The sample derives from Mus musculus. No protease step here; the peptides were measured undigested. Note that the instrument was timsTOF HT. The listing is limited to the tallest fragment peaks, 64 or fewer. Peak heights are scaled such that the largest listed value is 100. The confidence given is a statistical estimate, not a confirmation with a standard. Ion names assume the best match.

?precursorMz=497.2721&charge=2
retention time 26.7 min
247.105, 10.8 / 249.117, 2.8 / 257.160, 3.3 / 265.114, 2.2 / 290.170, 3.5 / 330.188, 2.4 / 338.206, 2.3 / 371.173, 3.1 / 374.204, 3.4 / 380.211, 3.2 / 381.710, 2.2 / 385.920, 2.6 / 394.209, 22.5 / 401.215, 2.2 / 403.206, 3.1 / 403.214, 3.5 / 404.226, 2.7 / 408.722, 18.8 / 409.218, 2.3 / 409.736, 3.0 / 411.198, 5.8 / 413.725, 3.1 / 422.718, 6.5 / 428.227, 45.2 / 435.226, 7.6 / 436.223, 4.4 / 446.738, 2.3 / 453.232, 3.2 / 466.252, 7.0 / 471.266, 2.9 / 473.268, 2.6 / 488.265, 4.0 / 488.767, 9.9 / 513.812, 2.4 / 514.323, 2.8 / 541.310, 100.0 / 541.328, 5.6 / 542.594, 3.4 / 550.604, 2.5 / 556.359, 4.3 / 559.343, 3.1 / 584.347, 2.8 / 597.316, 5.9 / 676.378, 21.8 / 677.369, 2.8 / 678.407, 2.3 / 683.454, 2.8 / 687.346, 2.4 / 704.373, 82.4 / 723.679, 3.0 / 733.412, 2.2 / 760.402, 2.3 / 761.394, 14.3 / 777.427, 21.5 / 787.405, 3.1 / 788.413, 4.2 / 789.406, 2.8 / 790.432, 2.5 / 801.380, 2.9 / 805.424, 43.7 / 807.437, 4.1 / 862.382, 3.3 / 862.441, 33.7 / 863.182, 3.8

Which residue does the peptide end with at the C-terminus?
Residue: leucine or isoleucine (L/I).

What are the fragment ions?
y3: 290.170
b7-18^2: 394.209
b7^2: 403.214
b4-17: 411.198
b8-18^2: 422.718
b4: 428.227
y4-18: 435.226
y4: 453.232
parent-18^2: 488.265
b5: 541.310
a6: 676.378
b6-17: 687.346
b6: 704.373
a7: 777.427
b7-18: 787.405
b7: 805.424
b8: 862.441

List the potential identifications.
RGVDIYTGL
Confidence: 0.99

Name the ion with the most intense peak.
For m/z 541.310, the assignment is b5: the first 5 residues (RGVDI), charge 1+.